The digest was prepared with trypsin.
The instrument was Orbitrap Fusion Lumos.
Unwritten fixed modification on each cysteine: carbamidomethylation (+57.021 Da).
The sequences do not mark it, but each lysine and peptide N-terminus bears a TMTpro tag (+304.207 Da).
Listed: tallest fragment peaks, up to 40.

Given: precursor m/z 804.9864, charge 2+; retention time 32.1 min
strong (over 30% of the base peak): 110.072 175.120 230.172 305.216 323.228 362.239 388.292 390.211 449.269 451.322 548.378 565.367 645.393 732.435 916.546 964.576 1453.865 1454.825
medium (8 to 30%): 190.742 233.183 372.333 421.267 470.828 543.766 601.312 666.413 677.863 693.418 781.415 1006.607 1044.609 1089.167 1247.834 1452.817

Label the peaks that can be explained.
451.322: y1, 565.367: y2, 693.418: y3, 964.576: y6, 362.239: b1, 449.269: b2, 645.393: b4, 732.435: b5, 916.546: b7, 1044.609: b8, 421.267: a2, 305.216: whole tag

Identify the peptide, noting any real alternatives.
GSPVSALQNK
Match confidence: 99%

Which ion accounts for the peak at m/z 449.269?
The signal at m/z 449.269 corresponds to b2, namely the first 2 residues (GS), charge 1+.

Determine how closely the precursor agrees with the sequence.
We calculate m/z 804.9819, so the error is +5.6 ppm.